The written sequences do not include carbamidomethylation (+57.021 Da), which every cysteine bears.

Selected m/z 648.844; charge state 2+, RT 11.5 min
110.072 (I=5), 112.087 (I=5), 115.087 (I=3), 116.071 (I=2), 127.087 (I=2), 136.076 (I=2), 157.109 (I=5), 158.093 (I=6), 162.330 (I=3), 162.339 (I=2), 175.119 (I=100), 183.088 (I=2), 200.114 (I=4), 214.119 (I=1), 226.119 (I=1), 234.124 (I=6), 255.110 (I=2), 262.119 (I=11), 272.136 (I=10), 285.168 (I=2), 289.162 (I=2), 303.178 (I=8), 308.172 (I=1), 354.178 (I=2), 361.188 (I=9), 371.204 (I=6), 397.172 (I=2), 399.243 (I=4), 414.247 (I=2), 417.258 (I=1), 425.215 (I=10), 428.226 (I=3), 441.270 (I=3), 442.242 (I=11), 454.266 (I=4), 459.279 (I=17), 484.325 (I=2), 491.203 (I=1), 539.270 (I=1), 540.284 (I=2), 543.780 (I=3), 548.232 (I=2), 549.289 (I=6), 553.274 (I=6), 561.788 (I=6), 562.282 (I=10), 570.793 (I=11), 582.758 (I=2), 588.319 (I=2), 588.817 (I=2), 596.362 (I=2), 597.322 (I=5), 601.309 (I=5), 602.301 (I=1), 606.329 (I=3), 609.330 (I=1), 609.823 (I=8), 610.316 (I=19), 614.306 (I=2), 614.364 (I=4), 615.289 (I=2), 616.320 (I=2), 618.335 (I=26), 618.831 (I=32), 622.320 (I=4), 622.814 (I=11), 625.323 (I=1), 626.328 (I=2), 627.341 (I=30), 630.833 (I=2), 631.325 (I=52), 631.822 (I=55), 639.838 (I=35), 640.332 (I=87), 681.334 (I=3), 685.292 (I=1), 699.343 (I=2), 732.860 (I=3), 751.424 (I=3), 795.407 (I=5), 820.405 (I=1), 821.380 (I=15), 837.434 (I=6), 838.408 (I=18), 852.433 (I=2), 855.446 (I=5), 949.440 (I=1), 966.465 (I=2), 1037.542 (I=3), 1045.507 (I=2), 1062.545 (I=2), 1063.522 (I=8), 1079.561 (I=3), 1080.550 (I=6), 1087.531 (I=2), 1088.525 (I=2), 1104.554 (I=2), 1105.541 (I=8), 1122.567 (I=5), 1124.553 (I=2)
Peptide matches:
* (carb)-RIEPSPDQRR - 75%
Neutral mass: 1295.673 Da
Fragment matches:
  112.09 immonium R-NH3
  157.11 y1-H2O
  158.09 y1-NH3
  175.12 y1
  200.11 b1
  285.17 int(QR)
  397.17 int(PSPD)
  414.25 a3
  425.22 b3-NH3
  428.23 y7++
  441.27 y3-H2O
  442.24 b3
  459.28 y3
  540.28 y9-H2O++
  549.29 y9++
  553.27 b9-NH3++
  561.79 b9++
  626.33 b5
  639.84 p-H2O++
  640.33 p-NH3++
  681.33 int(PSPDQR)
  821.38 b7-NH3
  837.43 y7-H2O
  838.41 b7
  855.45 y7
  949.44 b8-NH3
  966.47 b8
  1079.56 y9-H2O
  1080.55 y9-NH3
  1104.55 b9-H2O
  1105.54 b9-NH3
  1122.57 b9

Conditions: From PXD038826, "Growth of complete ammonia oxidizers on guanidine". Biological source: Candidatus Nitrospira inopinata. Peptides were generated by digestion with trypsin. MS2 spectra: HCD, acquired on Q Exactive HF.